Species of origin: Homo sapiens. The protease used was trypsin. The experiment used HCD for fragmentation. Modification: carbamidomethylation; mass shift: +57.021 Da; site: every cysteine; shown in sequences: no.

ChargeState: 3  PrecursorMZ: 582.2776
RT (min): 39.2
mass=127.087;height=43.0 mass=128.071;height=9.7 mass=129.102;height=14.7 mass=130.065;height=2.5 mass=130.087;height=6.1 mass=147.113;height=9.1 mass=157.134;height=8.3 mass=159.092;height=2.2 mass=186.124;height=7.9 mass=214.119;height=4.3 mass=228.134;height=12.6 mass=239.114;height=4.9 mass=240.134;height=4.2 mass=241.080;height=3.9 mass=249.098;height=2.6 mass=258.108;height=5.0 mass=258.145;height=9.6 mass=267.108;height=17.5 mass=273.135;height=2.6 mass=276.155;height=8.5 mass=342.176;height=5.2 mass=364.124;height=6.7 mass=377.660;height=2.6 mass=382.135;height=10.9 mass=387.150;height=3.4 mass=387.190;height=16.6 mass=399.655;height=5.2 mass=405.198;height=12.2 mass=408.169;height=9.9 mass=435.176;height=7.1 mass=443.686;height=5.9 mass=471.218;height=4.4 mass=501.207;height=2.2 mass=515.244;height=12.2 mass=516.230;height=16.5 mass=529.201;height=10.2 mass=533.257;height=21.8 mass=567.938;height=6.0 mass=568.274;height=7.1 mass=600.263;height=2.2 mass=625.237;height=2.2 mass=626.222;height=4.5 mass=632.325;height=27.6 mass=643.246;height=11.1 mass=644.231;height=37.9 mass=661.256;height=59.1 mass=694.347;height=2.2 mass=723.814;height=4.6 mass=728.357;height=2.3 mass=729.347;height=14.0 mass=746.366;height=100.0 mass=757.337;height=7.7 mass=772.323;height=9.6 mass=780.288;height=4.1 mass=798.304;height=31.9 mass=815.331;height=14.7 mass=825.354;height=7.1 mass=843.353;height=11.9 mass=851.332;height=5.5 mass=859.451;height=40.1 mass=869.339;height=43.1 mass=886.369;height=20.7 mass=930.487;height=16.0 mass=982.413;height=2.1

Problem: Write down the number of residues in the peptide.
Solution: 14 amino acid residues.

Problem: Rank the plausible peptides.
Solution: HEDFDK(carb)AINVQEEK (prob. 99%)

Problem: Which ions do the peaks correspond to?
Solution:
147.113	y1
276.155	y2
405.198	y3
533.257	y4
632.325	y5
746.366	y6
859.451	y7
930.487	y8
267.108	b2
382.135	b3
529.201	b4
644.231	b5
815.331	b6
408.169	b6 2+
886.369	b7
443.686	b7 2+
129.102	y1-H2O
130.087	y1-NH3
258.145	y2-H2O
387.190	y3-H2O
515.244	y4-H2O
516.230	y4-NH3
728.357	y6-H2O
729.347	y6-NH3
249.098	b2-H2O
364.124	b3-H2O
626.222	b5-H2O
798.304	b6-NH3
399.655	b6-NH3 2+
869.339	b7-NH3
435.176	b7-NH3 2+
239.114	a2
501.207	a4
186.124	internal-NV-CO
214.119	internal-NV
228.134	internal-IN
258.108	internal-QE
342.176	internal-NVQ
387.150	internal-QEE
471.218	internal-NVQE

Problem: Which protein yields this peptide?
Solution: Spectrin alpha chain, non-erythrocytic 1 (SPTAN1, Q13813), residues 1487 to 1500.

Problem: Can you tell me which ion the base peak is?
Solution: The peak at m/z 746.366 is y6: the last 6 residues (NVQEEK), charge 1+.

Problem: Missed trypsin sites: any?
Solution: None present.